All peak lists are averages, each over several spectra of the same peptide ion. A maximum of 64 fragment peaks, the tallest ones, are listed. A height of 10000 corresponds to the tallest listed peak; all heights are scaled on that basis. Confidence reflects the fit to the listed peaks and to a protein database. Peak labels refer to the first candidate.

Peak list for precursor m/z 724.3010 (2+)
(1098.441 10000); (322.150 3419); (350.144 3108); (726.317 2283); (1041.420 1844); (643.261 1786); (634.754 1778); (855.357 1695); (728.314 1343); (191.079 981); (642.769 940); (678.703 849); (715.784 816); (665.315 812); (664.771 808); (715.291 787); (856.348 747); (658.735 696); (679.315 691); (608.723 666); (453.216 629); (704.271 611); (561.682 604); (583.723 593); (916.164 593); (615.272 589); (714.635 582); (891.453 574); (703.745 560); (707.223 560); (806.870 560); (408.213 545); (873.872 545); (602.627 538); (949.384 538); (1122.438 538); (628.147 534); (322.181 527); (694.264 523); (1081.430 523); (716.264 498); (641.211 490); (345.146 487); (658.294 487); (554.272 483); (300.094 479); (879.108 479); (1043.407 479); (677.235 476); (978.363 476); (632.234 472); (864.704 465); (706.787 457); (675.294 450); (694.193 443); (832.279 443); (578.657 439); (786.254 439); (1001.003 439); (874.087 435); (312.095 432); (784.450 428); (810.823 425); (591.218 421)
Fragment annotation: 322.181 (y(2) +FR); 453.216 (y(3) +M); 554.272 (y(4) +T); 726.317 (y(6) +GD); 855.357 (y(7) +E); 1041.420 (y(9) +GE); 1098.441 (y(10) +G); 642.769 (y(11) 2+ +W); 350.144 (b(2) +YW); 1081.430 (y(10)-NH3); 704.271 (b(6)-H2O); 322.150 (a(2)); 715.291 (prec-H2O 2+); 715.784 (prec-NH3 2+); 856.348 (y(7) iso1)
Leading candidate: YWGGEEGDTMFR
Assignment confidence: almost certain
Mods: none | Monoisotopic mass: 1446.5874 Da | Bonds covered: 8 of 11 | Stretches of unproven order: G4-E5, G7-D8, F11-R12

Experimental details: The sample originates from Zea mays. Tandem mass spectra were obtained by CID.